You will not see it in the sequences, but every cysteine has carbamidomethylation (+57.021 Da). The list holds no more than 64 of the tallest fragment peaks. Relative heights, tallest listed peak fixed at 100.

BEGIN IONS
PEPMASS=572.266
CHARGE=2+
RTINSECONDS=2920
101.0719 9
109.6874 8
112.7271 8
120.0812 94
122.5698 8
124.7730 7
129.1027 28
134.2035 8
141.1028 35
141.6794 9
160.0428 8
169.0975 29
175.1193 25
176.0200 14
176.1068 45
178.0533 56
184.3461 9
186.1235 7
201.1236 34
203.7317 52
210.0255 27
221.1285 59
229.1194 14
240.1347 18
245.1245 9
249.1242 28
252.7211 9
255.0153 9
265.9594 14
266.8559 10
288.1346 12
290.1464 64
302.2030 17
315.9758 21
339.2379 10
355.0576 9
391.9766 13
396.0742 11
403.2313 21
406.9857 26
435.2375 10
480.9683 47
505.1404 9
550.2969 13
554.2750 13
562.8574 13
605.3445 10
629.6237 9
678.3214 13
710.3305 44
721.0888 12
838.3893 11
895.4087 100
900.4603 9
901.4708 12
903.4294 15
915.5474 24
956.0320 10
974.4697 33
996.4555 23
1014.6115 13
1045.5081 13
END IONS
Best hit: FTGQCFIDR [99%]
PTMs: only the fixed ones | Bonds covered: 8 of 8 | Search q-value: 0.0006 | Protein: Avidin (AVD, P02701) | Organism: Gallus gallus | Specificity: one end was not made by the enzyme | Order taken from the database: none
Assignments: immonium Q at 101.0719, immonium F at 120.0812, y1 at 175.1193, a2 at 221.1285, b2 at 249.1242, b3-18 at 288.1346, y2 at 290.1464, y3 at 403.2313, y4 at 550.2969, y5 at 710.3305, y6 at 838.3893, y7 at 895.4087, y8 at 996.4555

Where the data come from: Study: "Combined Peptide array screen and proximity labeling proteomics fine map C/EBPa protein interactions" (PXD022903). This one is from Homo sapiens. The digestion used trypsin. Fragment ions were generated by HCD.